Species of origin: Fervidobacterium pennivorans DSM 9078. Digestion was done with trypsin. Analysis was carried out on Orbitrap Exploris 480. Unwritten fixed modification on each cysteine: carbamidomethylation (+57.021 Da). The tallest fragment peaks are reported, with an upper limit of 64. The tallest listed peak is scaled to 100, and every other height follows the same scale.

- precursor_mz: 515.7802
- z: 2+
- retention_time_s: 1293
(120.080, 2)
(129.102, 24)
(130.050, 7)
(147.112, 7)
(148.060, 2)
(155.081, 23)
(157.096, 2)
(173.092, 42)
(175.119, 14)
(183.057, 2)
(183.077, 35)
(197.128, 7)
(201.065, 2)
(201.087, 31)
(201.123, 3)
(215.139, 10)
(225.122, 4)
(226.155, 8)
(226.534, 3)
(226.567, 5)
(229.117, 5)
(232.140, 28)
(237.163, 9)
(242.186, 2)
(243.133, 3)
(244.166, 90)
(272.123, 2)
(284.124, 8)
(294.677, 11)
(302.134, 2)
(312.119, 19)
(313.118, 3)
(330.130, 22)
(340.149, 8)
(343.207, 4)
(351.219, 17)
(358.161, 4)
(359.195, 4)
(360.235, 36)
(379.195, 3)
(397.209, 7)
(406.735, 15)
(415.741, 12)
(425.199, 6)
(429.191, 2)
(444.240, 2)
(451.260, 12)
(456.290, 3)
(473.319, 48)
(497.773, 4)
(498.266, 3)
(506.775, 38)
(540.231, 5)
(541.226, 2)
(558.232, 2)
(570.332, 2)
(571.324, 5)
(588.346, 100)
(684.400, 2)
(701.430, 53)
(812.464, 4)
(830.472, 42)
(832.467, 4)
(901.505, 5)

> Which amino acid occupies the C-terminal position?
Arginine (R).

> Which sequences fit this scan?
EAEIDIKGR, 99%

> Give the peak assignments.
a2 173.092; y1 175.119; b2-18 183.077; b2 201.087; int. ID-28 201.123; int. EI-28 215.139; int. EI-18 225.122; int. ID 229.117; y2 232.140; y4^2 237.163; int. IK 242.186; int. EI 243.133; y5^2 294.677; a3 302.134; b3-18 312.119; b3 330.130; int. EID-18 340.149; y3-17 343.207; y6^2 351.219; int. EID 358.161; y3 360.235; y7-18^2 406.735; y7^2 415.741; b4-18 425.199; y8^2 451.260; y4-17 456.290; y4 473.319; p-18^2 506.775; b5-18 540.231; y5-18 570.332; y5-17 571.324; y5 588.346; y6-17 684.400; y6 701.430; y7-18 812.464; y7 830.472; y8 901.505

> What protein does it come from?
Hydrogenase, Fe-only (Ferpe_0292, H9UA90), residues 457 to 465.